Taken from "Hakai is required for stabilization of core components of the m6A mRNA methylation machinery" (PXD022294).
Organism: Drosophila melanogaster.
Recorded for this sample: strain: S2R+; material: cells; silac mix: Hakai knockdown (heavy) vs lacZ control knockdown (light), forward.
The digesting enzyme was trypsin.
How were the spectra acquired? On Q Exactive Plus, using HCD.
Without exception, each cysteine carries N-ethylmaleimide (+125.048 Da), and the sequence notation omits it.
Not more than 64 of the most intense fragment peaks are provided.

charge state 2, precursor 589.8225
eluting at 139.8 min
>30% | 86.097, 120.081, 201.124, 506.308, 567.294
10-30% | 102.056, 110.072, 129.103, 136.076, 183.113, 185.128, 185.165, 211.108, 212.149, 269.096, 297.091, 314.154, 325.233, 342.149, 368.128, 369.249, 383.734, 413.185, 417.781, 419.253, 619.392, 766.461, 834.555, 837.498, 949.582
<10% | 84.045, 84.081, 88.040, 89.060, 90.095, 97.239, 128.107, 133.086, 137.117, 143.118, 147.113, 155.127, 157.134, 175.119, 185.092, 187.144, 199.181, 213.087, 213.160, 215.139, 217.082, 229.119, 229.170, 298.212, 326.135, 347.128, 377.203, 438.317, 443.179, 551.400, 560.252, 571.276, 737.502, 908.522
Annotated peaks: 185.128 y(1) +R[Label:13C(6)15N(4)] | 298.212 y(2) +L | 369.249 y(3) +A | 506.308 y(4) +H | 619.392 y(5) +L | 766.461 y(6) +F | 383.734 y(6)²⁺ | 837.498 y(7) +A | 419.253 y(7)²⁺ | 342.149 b(2) +CI | 413.185 b(3) +A | 560.252 b(4) +F | 314.154 a(2) | 86.097 immonium L/I | 110.072 immonium H | 120.081 immonium F
Leading candidate: CIAFLHALR[Label:13C(6)15N(4)] (confidence 99%)
Elemental formula: C48[13C]6H85N11[15N]4O12S | Theoretical neutral mass: 1177.6306 Da | Matched intensity: 43% | Backbone bonds with an ion: 7 of 8 | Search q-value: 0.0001 | Measured neutral mass: 1177.630 Da | Order taken from the database: C1-I2